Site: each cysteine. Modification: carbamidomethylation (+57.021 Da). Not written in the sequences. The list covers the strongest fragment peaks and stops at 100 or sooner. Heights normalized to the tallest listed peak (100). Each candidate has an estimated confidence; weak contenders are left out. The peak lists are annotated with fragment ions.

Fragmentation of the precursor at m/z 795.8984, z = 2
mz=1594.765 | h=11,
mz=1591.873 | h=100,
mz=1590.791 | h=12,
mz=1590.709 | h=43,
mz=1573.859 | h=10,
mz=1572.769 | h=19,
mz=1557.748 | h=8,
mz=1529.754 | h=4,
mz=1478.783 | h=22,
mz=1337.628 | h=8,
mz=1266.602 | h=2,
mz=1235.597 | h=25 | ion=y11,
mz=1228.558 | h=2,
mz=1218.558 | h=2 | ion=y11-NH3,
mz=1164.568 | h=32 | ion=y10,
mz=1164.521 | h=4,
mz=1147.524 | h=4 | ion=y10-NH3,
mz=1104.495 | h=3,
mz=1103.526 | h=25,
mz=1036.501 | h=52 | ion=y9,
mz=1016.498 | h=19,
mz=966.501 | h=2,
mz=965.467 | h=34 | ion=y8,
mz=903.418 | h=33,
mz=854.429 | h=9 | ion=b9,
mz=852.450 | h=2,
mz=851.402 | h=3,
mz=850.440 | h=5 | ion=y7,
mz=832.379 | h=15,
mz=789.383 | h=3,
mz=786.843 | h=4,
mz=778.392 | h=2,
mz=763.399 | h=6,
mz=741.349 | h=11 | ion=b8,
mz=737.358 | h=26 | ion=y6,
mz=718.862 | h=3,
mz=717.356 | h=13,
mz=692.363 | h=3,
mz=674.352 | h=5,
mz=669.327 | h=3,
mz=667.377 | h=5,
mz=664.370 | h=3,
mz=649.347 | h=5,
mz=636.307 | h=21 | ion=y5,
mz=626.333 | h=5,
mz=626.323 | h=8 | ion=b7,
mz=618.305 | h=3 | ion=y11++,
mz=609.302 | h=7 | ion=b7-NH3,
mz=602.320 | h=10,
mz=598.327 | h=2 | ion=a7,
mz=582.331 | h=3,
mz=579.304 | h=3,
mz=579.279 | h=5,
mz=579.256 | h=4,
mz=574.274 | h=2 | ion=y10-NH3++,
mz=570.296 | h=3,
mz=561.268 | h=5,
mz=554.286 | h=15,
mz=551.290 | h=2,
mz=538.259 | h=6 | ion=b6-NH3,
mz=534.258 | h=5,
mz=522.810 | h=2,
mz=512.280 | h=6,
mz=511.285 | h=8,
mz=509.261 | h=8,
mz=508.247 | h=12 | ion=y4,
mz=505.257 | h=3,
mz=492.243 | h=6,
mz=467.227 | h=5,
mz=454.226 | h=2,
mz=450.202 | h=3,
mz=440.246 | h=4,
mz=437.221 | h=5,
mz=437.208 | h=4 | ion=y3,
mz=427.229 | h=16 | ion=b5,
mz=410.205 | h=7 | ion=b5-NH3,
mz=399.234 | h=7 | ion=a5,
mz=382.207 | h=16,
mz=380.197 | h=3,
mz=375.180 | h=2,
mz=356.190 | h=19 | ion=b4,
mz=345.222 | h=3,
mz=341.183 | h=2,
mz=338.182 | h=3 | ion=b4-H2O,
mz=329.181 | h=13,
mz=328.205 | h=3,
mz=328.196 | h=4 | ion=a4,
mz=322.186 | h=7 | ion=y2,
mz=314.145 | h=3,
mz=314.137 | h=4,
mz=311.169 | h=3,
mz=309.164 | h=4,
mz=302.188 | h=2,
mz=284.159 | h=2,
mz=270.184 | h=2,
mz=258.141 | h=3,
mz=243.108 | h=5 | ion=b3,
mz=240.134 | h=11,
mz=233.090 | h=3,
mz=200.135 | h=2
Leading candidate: GANLAQADLTQADFR [99%]
PTMs: none
Elemental formula: C67H107N21O24
Mass error: +1.5 ppm
Intensity explained: 36%
Bond coverage: 11 of 14
Protein: Pentapeptide repeat protein (CCNA_02342, A0A0H3CBU5)
Residues whose order the peaks leave open: G1-N3, F14-R15

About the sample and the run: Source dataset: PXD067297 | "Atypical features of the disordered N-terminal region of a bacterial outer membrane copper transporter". The sample is from Caulobacter vibrioides NA1000. Digestion of the proteins employed trypsin. Source instrument: timsTOF Pro.